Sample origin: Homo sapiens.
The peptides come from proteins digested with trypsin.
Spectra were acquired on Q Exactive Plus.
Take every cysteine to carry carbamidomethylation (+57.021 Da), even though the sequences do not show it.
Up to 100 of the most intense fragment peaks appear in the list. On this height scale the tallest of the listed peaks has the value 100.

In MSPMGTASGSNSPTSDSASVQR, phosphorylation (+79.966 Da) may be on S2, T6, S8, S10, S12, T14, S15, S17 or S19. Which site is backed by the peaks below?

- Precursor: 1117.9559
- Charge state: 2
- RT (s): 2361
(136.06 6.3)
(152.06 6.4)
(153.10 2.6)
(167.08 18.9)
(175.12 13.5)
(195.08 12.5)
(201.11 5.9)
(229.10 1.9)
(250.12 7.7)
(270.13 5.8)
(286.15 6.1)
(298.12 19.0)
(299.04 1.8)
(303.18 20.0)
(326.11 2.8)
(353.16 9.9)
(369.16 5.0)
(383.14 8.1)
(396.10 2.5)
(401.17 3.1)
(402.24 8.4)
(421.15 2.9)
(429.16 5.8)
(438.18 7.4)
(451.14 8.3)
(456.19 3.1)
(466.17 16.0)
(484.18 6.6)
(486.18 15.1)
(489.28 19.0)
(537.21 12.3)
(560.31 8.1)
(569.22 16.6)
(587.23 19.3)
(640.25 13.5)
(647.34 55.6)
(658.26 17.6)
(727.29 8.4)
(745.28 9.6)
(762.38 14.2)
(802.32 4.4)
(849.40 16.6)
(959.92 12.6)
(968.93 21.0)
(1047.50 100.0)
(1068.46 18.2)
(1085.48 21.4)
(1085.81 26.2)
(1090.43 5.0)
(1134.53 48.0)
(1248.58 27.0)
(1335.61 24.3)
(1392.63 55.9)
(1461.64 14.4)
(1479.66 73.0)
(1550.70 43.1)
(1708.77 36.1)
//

Supporting ion data: b3 at 396.10, y20++ at 968.93 and y18 at 1708.77. Fit: S2, not T6. The ions y15 at 1479.66, y16 at 1550.70 and y18 at 1708.77 fit S2 and not S8. y14 at 1392.63, y15 at 1479.66 and y16 at 1550.70: consistent with S2, not with S10. Localized to S2: MS[+79.9663]PMGTASGSNSPTSDSASVQR.

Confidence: high
What each peak is:
y1 175.12
internal PM-CO 201.11
internal PM 229.10
b3-H3PO4 298.12
b2 299.04
y2 303.18
b3 396.10
internal PTSD 401.17
y3 402.24
b4-H3PO4 429.16
b5-H3PO4 486.18
y4 489.28
y5 560.31
b6-H3PO4 587.23
y6 647.34
b7-H3PO4 658.26
y7 762.38
b9-H3PO4 802.32
y8 849.40
y20-H2O++ 959.92
y20++ 968.93
y10 1047.50
b12-H3PO4 1090.43
y11 1134.53
y12 1248.58
y13 1335.61
y14 1392.63
y15-H2O 1461.64
y15 1479.66
y16 1550.70
y18 1708.77